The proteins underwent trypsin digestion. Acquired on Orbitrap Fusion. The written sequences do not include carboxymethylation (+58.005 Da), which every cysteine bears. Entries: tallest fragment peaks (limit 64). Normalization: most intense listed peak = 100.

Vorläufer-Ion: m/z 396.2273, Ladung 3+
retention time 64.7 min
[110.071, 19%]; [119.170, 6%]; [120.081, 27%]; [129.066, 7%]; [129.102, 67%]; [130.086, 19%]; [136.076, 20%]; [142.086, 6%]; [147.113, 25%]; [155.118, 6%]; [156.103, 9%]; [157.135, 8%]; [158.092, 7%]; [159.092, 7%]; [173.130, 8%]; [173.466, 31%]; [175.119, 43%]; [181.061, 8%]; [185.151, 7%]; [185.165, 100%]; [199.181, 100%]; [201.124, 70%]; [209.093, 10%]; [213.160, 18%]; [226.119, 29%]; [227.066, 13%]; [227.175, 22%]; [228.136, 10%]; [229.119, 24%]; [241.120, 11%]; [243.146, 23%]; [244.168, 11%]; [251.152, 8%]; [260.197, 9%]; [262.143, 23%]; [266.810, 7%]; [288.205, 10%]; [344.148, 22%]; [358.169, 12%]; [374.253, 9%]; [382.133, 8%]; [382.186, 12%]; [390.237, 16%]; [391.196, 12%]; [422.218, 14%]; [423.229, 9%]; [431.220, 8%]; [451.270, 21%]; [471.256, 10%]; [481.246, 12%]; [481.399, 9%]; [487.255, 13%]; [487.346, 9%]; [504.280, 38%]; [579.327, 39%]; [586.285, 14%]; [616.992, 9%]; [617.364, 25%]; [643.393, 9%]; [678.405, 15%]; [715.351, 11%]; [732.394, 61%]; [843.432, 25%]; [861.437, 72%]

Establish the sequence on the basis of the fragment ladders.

Taking the precursor at m/z 396.2273 with its charge of 3+, we get a neutral mass of 1185.660 Da.

y ions, from the C-terminus, starting at water plus a proton (19.018):
y1 147.113: +128.095 = K
y2 262.143: +115.030 = D
y3 390.237: +128.094 = K
y4 504.280: +114.043 = N
y5 617.364: +113.084 = L/I
y6 732.394: +115.030 = D
y7 861.437: +129.043 = E
End of the y ladder to MH+: 325.23 = an open gap

Partial sequence: [325.23]EDLNKDK. I and L are not distinguished.

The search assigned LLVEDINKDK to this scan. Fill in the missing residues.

Gap 325.23 -> LLV (325.237)
Total: 1185.661 Da calculated, 1185.660 Da from the precursor.

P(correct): 0.99
Ion assignments: 129.10 y1-H2O | 130.09 y1-NH3 | 147.11 y1 | 199.18 a2 | 227.18 b2 | 262.14 y2 | 344.15 internal VED | 390.24 y3 | 422.22 y7-H2O(2+) | 431.22 y7(2+) | 471.26 internal DINK | 487.26 y4-NH3 | 504.28 y4 | 617.36 y5 | 732.39 y6 | 843.43 y7-H2O | 861.44 y7